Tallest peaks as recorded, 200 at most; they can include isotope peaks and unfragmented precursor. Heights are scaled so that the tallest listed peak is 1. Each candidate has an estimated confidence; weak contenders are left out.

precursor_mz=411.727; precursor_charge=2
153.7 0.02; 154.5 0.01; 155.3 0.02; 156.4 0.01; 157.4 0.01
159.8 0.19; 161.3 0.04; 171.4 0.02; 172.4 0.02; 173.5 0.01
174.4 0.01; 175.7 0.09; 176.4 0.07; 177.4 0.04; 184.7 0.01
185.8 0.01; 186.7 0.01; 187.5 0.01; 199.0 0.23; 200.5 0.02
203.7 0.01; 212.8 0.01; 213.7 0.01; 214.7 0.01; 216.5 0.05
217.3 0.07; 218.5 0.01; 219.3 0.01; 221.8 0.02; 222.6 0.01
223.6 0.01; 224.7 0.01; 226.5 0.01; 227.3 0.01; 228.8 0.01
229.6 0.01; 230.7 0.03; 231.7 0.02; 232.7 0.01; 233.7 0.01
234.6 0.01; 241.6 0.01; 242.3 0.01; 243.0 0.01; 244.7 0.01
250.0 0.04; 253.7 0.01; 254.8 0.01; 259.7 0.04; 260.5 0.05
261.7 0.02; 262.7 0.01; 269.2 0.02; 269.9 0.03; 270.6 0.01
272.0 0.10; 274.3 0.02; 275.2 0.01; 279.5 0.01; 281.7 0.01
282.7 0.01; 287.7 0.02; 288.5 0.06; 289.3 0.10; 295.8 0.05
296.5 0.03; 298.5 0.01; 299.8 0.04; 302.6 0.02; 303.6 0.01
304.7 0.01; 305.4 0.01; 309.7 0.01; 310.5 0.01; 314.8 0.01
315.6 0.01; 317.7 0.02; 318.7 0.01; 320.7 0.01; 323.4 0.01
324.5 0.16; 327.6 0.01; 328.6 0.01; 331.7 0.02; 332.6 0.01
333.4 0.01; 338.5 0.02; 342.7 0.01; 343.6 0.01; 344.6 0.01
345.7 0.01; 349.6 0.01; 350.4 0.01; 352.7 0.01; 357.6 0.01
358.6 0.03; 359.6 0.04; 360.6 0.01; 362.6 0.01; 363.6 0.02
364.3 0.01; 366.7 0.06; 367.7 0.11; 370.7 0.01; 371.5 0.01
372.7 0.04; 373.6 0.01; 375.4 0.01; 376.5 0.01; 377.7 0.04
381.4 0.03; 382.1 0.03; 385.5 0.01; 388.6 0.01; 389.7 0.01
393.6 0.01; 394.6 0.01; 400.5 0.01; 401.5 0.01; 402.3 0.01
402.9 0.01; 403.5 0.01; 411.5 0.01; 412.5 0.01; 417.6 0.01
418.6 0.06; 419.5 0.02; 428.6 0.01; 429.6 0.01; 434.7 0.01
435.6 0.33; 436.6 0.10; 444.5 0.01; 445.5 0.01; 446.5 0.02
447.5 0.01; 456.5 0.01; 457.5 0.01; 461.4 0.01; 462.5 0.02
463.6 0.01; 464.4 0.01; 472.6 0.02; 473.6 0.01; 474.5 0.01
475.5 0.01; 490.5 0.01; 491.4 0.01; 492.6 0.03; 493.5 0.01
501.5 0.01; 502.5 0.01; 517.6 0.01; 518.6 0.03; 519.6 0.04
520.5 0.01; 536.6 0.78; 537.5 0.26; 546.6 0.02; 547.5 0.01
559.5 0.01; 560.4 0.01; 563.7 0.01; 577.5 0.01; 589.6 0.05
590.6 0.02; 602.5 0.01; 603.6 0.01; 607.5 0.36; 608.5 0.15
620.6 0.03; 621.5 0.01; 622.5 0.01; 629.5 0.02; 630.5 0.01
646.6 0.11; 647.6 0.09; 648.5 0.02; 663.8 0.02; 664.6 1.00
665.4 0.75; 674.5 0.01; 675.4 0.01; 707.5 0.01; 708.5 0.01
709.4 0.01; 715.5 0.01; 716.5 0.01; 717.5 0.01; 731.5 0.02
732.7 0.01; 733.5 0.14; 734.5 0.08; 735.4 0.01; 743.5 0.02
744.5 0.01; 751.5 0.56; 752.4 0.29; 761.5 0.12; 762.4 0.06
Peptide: ASGATFLR
Estimated confidence: 0.99
Alternative assignments: none found
Modifications: none
Elemental formula: C36H59N11O11
Residues the ladder does not order: L7-R8
Labelled peaks: 288.5: y2 | 435.6: y3 | 436.6: y3 13C | 519.6: y4-NH3 | 520.5: y4-NH3 13C | 536.6: y4 | 537.5: y4 13C | 589.6: y5-H2O | 607.5: y5 | 608.5: y5 13C | 646.6: y6-H2O | 664.6: y6 | 733.5: y7-H2O | 734.5: y7-H2O 13C | 751.5: y7 | 752.4: y7 13C

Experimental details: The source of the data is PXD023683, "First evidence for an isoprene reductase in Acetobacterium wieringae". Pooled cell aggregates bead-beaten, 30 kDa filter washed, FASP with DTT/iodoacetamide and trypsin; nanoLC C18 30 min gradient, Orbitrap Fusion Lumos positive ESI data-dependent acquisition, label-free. Conditions of this sample: organism: enrichment culture (Acetobacterium wieringae and Comamonas sp.); material: cells; medium: H2/bicarbonate minimal medium; treatment: isoprene; time: 10 days. Digestion of the proteins employed trypsin. These are HCD spectra acquired on Orbitrap Fusion Lumos. Fragment masses are of low resolution, good to about 0.5 m/z.